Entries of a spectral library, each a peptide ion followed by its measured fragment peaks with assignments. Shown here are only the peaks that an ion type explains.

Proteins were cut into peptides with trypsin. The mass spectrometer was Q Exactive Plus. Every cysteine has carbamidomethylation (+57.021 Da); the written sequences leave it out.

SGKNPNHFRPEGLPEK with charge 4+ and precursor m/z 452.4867
```text
129.102, int 100 [y1-H2O]
130.086, int 37 [y1-NH3]
145.060, int 4 [b2]
147.112, int 36 [y1]
187.107, int 3 [y3++]
258.144, int 7 [y2-H2O]
273.154, int 7 [b3]
370.170, int 3 [b4-NH3]
373.208, int 29 [y3]
387.197, int 26 [b4]
536.792, int 12 [y9++]
605.320, int 12 [y10++]
652.810, int 4 [b12-NH3++]
709.350, int 4 [b13-NH3++]
717.862, int 9 [b13++]
718.359, int 13 [b13++ M+1]
```
ID confidence: high

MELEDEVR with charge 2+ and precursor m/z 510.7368
```text
72.081, int 3 [imm(V)]
84.045, int 5 [imm(E-H2O)]
86.097, int 37 [imm(L/I)]
102.055, int 9 [imm(E)]
104.053, int 63 [imm(M)]
175.119, int 21 [y1]
215.139, int 11 [internal-EL-CO]
233.095, int 64 [a2]
243.133, int 5 [internal-EL]
245.076, int 3 [internal-ED]
257.159, int 3 [y2-NH3]
261.090, int 56 [b2]
274.186, int 26 [y2]
385.221, int 2 [y3-H2O]
403.230, int 21 [y3]
518.256, int 31 [y4]
629.287, int 4 [y5-H2O]
647.296, int 44 [y5]
760.381, int 100 [y6]
871.405, int 14 [y7-H2O]
889.424, int 33 [y7]
```
ID confidence: high